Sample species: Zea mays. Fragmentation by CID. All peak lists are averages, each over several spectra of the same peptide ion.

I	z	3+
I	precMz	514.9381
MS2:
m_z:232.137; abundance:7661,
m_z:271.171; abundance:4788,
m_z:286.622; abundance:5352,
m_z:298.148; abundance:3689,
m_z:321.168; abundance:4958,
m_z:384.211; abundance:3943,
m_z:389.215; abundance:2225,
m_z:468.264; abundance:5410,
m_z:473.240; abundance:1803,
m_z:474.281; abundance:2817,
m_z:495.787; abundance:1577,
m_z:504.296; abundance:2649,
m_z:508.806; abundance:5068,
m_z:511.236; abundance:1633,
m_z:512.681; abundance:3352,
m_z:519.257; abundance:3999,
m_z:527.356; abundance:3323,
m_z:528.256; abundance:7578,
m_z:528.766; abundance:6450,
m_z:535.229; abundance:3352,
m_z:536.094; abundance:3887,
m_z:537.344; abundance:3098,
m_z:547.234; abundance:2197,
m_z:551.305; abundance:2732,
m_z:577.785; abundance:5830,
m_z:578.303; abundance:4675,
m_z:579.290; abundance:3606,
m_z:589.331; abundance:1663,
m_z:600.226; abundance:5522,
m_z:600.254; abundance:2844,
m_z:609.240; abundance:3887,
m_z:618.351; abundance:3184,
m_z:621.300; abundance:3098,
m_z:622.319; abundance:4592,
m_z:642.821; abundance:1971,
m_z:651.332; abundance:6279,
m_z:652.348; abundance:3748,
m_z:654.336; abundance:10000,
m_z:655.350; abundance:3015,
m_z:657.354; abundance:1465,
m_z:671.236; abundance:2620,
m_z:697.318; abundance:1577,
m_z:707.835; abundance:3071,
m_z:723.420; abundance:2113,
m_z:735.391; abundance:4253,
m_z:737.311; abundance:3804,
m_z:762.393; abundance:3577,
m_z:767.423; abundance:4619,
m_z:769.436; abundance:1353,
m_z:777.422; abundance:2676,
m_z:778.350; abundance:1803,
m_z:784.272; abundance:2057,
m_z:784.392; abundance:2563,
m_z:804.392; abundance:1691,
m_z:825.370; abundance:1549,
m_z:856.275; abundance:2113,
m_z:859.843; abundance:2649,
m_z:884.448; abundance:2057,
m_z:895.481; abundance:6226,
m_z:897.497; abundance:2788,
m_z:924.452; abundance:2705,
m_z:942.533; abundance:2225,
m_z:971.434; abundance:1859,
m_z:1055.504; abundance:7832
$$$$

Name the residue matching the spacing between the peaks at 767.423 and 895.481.
The two peaks differ by 128.058; this matches glutamine (Q), residue mass 128.059.

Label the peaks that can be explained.
mz,ion
232.14,y2
384.21,y6^2
389.22,b4
468.26,y4
528.26,y8^2
528.77,y8^2 13C
535.23,internal FVC[Carbamidomethyl]Q
577.79,y9^2
642.82,y10-17^2
651.33,y10^2
654.34,y5
655.35,y5 13C
767.42,y6
895.48,y7
1055.50,y8

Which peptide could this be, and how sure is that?
#1 GAIFVC[Carbamidomethyl]QIWHVGR, probability 99%

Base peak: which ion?
Identity of m/z 654.336: y5 - the last 5 residues (WHVGR), charge 1+.